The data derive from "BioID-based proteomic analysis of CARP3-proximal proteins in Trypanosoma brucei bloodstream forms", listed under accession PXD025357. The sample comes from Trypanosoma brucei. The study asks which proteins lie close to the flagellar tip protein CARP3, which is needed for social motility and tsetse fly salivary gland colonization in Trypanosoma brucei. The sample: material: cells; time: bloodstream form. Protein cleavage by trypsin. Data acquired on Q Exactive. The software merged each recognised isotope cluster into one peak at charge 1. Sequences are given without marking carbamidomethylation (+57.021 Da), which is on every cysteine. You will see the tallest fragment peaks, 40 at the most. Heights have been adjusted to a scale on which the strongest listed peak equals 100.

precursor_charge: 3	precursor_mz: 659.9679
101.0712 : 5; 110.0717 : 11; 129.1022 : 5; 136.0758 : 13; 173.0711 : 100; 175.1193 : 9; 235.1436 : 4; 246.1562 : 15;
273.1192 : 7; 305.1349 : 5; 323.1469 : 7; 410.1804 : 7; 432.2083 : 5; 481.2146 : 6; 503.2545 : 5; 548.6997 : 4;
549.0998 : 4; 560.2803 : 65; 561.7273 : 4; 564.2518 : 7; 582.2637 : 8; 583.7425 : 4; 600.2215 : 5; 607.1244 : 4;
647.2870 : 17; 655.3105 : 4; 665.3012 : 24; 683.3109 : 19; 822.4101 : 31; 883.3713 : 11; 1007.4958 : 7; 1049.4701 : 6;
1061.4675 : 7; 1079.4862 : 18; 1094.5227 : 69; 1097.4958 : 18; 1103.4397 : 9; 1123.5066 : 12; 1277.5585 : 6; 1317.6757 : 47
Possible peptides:
#1 TDQKHGCGGGFDEMVLAR (prob. 0.60)
Neutral mass: 1976.882 Da
Annotation:
101.0712 : 5 Imm-Q; 110.0717 : 11 Imm-H; 129.1022 : 5 unassigned; 136.0758 : 13 unassigned; 173.0711 : 100 unassigned; 175.1193 : 9 y1; 235.1436 : 4 unassigned; 246.1562 : 15 y2;
273.1192 : 7 unassigned; 305.1349 : 5 unassigned; 323.1469 : 7 unassigned; 410.1804 : 7 unassigned; 432.2083 : 5 unassigned; 481.2146 : 6 unassigned; 503.2545 : 5 unassigned; 548.6997 : 4 unassigned;
549.0998 : 4 unassigned; 560.2803 : 65 unassigned; 561.7273 : 4 unassigned; 564.2518 : 7 unassigned; 582.2637 : 8 unassigned; 583.7425 : 4 unassigned; 600.2215 : 5 unassigned; 607.1244 : 4 unassigned;
647.2870 : 17 y12-H2O^2+; 655.3105 : 4 unassigned; 665.3012 : 24 unassigned; 683.3109 : 19 unassigned; 822.4101 : 31 unassigned; 883.3713 : 11 unassigned; 1007.4958 : 7 unassigned; 1049.4701 : 6 unassigned;
1061.4675 : 7 unassigned; 1079.4862 : 18 unassigned; 1094.5227 : 69 y10; 1097.4958 : 18 unassigned; 1103.4397 : 9 unassigned; 1123.5066 : 12 unassigned; 1277.5585 : 6 unassigned; 1317.6757 : 47 unassigned